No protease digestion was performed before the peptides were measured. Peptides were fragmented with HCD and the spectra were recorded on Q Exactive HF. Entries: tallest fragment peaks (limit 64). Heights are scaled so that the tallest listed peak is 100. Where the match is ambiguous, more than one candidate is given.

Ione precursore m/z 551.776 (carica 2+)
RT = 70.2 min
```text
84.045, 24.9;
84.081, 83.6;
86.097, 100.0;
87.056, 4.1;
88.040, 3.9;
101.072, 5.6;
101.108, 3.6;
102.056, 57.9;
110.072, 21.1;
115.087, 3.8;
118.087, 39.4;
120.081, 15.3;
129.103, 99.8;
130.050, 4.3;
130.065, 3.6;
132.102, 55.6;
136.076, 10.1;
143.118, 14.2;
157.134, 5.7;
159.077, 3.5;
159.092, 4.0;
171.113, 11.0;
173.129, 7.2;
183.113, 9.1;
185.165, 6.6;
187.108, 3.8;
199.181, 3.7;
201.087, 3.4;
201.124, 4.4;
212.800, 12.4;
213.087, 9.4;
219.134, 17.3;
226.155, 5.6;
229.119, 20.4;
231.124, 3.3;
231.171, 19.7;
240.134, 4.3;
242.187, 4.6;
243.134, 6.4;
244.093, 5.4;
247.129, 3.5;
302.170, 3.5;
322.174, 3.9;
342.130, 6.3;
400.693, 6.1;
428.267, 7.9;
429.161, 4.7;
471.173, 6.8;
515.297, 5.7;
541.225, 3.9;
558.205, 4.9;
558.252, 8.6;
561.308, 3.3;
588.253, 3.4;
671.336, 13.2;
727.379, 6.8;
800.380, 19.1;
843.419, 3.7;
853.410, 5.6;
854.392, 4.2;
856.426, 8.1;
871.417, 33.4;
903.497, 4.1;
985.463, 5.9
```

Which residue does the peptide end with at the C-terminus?
That is valine (V).

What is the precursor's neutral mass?
1101.537 Da, which is the difference m/z − 1.00728 multiplied by 2.

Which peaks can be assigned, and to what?
84.045 is immonium E-18; 84.081 is immonium K-17; 86.097 is immonium L/I; 88.040 is immonium D; 101.108 is a1; 102.056 is immonium E; 118.087 is y1; 159.092 is immonium W; 229.119 is y2-18; 242.187 is b2; 247.129 is y2; 342.130 is int(PDE); 428.267 is b3; 429.161 is int(SPDE); 471.173 is int(PDEE); 515.297 is b4; 588.253 is y5; 727.379 is b6; 856.426 is b7; 985.463 is b8

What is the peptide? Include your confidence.
  KLWSPDEEV 99%

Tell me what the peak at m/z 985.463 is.
The peak at m/z 985.463 belongs to b8, i.e. the first 8 residues (KLWSPDEE), charge 1+.

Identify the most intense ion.
m/z 86.097 is identified as immonium L/I, representing the immonium ion of leucine or isoleucine.

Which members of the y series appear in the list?
y1, y2 and y5.

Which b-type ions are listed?
b2, b3, b4, b6, b7 and b8.